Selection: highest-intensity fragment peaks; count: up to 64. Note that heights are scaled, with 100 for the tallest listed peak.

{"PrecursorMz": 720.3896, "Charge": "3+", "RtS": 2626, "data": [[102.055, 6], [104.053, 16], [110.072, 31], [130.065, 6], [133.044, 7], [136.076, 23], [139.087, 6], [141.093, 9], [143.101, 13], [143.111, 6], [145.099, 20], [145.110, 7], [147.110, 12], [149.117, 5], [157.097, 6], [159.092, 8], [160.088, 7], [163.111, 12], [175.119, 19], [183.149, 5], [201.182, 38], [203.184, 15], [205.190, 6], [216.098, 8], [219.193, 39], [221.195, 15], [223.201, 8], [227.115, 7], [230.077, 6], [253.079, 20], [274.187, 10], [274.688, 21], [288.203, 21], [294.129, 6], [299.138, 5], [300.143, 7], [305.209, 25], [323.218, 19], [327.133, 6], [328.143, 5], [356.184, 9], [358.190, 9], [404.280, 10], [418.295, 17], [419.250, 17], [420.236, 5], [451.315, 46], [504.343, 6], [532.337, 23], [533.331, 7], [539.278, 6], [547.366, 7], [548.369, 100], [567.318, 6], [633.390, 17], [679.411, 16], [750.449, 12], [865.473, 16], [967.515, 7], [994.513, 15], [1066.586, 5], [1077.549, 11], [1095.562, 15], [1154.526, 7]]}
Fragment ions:
548.369 y2
451.315 y1
305.209 tag ion
532.337 b2
274.688 y2²⁺
419.250 b1
104.053 imm M
865.473 b5
679.411 b3
994.513 b6
1095.562 b7
750.449 b4
1077.549 b7-H2O
102.055 imm E
504.343 a2
Sequences that fit:
#1 [+304.2054]-NLFADETMGTNIPK[+304.2054], 99%
Calculated monoisotopic mass: 2158.1554 Da
Share of listed intensity explained: 38%
Cleavages seen: 9 of 13
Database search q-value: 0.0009
Protein: Elongation factor G, mitochondrial (C7M84_002474, A0A3R7PPR6)
Protein positions: 556-569
Residues whose order the peaks leave open: M8-I12

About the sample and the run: The specimen is from Penaeus vannamei. Conditions of this sample: material: hepatopancreas; treatment: white spot syndrome virus infection; time: 12 h post infection. Proteins were cut into peptides with trypsin. The experiment used Q Exactive HF as its mass spectrometer.